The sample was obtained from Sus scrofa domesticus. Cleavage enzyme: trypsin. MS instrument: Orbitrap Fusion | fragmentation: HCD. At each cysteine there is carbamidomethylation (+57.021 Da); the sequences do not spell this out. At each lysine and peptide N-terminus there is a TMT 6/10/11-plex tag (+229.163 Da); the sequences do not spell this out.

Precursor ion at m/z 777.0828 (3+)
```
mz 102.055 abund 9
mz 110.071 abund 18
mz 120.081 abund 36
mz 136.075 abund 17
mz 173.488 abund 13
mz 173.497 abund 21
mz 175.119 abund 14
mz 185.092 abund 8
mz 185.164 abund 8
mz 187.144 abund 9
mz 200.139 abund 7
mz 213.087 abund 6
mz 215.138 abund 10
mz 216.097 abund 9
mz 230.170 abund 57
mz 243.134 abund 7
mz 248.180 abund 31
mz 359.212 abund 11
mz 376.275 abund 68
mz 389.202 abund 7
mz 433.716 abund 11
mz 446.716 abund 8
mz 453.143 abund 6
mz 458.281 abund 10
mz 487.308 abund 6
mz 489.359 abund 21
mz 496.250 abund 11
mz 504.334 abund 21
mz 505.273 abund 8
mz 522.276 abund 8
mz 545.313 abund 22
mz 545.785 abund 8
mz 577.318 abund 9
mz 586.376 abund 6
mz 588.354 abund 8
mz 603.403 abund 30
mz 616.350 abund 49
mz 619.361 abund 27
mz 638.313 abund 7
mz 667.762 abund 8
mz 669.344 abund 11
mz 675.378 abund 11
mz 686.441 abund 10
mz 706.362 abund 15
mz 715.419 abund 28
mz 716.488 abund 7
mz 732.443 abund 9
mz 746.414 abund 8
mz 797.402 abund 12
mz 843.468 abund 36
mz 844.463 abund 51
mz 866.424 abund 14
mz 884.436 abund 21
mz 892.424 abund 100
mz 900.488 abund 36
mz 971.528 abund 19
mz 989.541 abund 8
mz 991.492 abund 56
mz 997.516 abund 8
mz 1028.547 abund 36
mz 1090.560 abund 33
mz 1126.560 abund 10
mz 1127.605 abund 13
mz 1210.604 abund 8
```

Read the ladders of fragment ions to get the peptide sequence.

Precursor m/z 777.0828 at 3+ works out to 2328.227 Da neutral mass.

y series, C-terminal end first, starting from the mass of water plus a proton (19.018):
y1 376.275: +357.257 = K(+229.16)
y2 504.334: +128.059 = Q
y3 619.361: +115.027 = D
y4 732.443: +113.082 = L/I
y6 989.541: +257.098 = a gap that fits A + W, or C(+57.02) + P, or E + Q (order open)
Mass difference, last y ion to MH+: 1339.69 = a stretch of undetermined residues

b series | from N-terminus | start H+ (1.007):
b1 359.212: +358.205 = E with the terminal +229.16
b2 522.276: +163.064 = Y
b3 669.344: +147.068 = F
b4 797.402: +128.058 = Q
b5 884.436: +87.034 = S
b6 997.516: +113.080 = L/I
b7 1126.560: +129.044 = E

Joining the ladders at b 1126.560 and y 989.541: 214.14 = a gap that fits L/I + T (order open)

Combined: EYFQSLE<214.14><257.098>LDQK. These steps give only the mass of each gap. L is written for L/I.

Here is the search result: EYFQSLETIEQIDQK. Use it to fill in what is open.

214.14 = TI (calculated 214.132)
257.098 = EQ (calculated 257.101)
Peptide mass: 2328.225 Da (calculated).

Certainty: 99%
Explained peaks:
m/z 102.055: E immonium
m/z 120.081: F immonium
m/z 136.075: Y immonium
m/z 230.170: tag ion
m/z 359.212: b(1)
m/z 376.275: y(1)
m/z 487.308: y(2)-NH3
m/z 504.334: y(2)
m/z 522.276: b(2)
m/z 619.361: y(3)
m/z 669.344: b(3)
m/z 715.419: y(4)-NH3
m/z 732.443: y(4)
m/z 797.402: b(4)
m/z 843.468: y(5)-NH3
m/z 866.424: b(5)-H2O
m/z 884.436: b(5)
m/z 971.528: y(6)-H2O
m/z 989.541: y(6)
m/z 997.516: b(6)
m/z 1126.560: b(7)